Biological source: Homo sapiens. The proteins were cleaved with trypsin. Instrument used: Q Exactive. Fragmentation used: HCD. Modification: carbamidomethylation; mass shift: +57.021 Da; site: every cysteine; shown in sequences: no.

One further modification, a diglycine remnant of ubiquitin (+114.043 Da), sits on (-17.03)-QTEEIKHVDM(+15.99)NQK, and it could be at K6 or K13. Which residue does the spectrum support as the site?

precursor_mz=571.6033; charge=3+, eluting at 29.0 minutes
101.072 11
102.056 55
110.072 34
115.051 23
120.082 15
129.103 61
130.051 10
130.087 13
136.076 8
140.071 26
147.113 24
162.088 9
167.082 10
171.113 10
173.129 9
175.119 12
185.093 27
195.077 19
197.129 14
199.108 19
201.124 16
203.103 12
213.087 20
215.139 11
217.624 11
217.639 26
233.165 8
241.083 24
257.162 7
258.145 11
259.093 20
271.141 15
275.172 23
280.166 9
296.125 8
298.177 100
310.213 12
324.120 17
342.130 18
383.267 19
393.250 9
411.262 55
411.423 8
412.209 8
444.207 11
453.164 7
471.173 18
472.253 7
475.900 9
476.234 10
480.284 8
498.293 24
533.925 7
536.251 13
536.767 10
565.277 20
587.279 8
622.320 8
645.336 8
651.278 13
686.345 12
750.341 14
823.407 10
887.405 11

K6 accounts for y1 at 147.113, y2 at 275.172 and y6 at 750.341, which K13 cannot do. (-17.03)-QTEEIK(+114.04)HVDM(+15.99)NQK, modified at K6.

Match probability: 99%
Annotated peaks: 129.103 (y1-H2O); 102.056 (imm E); 110.072 (imm H); 185.093 (a2); 147.113 (y1); 275.172 (y2); 213.087 (b2); 565.277 (y8 2+); 195.077 (b2-H2O); 342.130 (b3); 471.173 (b4); 324.120 (b3-H2O); 750.341 (y6); 651.278 (y5); 130.087 (y1-NH3); 536.251 (y4); 686.345 (y10 2+); 444.207 (y7 2+); 258.145 (y2-NH3); 887.405 (y7); 101.072 (imm Q); 823.407 (y7-CH4SO); 587.279 (y5-CH4SO); 412.209 (y7-CH4SO 2+); 257.162 (y2-H2O); 472.253 (y4-CH4SO); 453.164 (b4-H2O)